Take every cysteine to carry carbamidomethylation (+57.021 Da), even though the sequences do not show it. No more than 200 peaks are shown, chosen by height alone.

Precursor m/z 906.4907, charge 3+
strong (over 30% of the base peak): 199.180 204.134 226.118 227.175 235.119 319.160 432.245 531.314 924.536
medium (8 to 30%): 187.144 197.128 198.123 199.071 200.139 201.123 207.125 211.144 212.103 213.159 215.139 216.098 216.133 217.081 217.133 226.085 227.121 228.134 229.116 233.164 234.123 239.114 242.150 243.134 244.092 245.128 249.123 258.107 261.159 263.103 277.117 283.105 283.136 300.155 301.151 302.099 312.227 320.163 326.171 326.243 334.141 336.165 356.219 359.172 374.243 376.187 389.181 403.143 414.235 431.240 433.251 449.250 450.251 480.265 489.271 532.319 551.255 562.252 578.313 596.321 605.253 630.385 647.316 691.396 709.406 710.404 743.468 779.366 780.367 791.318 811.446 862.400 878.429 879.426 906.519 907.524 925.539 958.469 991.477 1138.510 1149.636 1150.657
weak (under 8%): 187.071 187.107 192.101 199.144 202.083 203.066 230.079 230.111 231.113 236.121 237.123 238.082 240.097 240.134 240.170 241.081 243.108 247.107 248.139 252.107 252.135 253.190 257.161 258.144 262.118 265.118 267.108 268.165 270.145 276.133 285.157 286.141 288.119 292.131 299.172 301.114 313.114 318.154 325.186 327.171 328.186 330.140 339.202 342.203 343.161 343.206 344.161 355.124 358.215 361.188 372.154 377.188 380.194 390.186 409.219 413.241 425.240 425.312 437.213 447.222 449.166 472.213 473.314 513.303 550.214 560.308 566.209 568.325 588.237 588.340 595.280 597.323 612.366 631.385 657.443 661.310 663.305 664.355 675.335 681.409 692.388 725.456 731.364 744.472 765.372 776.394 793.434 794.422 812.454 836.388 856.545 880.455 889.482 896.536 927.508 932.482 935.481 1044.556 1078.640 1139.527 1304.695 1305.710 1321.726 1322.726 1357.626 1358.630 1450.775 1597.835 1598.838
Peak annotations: 187.107: y2-NH3 | 198.123: b2-H2O | 204.134: y2 | 216.133: b2 | 286.141: internal LN(deam)G | 288.119: internal TDA | 301.151: y3-H2O | 302.099: internal DAD | 312.227: internal LVV | 318.154: internal PHT-H2O | 319.160: y3 | 320.163: y3 isotope | 326.243: internal ILV | 328.186: internal VLN(deam) | 334.141: internal ADF | 336.165: internal PHT | 339.202: internal LPQ | 358.215: internal FLP | 374.243: internal LFL | 376.187: internal DFI | 377.188: internal DFI isotope | 389.181: internal PQY | 390.186: internal PQY isotope | 403.143: internal TDAD | 414.235: y4-H2O | 425.312: internal ILVV | 432.245: y4 | 433.251: y4 isotope | 447.222: internal ADFI | 449.166: internal DADF | 449.250: internal PHTL | 473.314: internal FILV | 489.271: internal DFIL | 531.314: y5 | 532.319: y5 isotope | 596.321: internal PHTLF | 597.323: internal PHTLF isotope | 605.253: internal PQYTD | 630.385: y6 | 631.385: y6 isotope | 709.406: internal PHTLFL | 710.404: internal PHTLFL isotope | 743.468: y7 | 744.472: y7 isotope | 776.394: y14-NH3^2+ | 793.434: b7-H2O | 794.422: b7-NH3 | 811.446: b7 | 812.454: b7 isotope | 856.545: y8 | 896.536: a8 | 924.536: b8 | 925.539: b8 isotope | 1044.556: b18^2+ | 1149.636: b10 | 1304.695: y12 | 1305.710: y12 isotope
Peptide candidates:
- SKPHTLFLPQYTDADFILVVLN(deam)GK [fair]
Precursor neutral mass: 2716.450 Da

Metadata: Proteins were digested with trypsin. Fragmentation by HCD.